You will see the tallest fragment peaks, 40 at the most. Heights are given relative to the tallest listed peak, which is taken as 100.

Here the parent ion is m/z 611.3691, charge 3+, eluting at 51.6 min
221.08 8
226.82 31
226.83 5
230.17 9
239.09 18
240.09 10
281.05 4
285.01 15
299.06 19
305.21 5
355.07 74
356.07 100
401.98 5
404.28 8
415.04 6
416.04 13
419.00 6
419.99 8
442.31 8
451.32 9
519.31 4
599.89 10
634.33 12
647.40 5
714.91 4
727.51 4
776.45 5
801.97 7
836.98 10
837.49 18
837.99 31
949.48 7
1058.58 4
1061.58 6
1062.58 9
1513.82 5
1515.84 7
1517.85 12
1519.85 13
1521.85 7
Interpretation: [TMTpro]-VDDISDK[TMTpro]K[TMTpro]
Assignment confidence: 0.90
Also possible: none
PTMs: a TMTpro tag on the N-terminus, a TMTpro tag on K7 and a TMTpro tag on K8
Precursor mass error: -1.0 ppm
Share of listed intensity explained: 12%
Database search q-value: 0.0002
Source protein: Uncharacterized protein (Bd2509, Q6MKA0)
Position in protein: 367-374
Organism: Bdellovibrio bacteriovorus
Neutral mass: 1831.085 Da
Order taken from the database: I4-D6
Fragment matches: 305.21 -> intact tag | 404.28 -> b1 | 442.31 -> y2^2 | 451.32 -> y1 | 519.31 -> b2 | 599.89 -> y5^2 | 634.33 -> b3 | 714.91 -> y7^2 | 949.48 -> b6

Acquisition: Sample species: Bdellovibrio bacteriovorus HD100. Experimental condition: strain: HD100 and K-12 MG1655; material: cell pellet; genotype: wild type; medium: Ca/HEPES buffer. Protease used: trypsin. Data were collected on Orbitrap Fusion Lumos.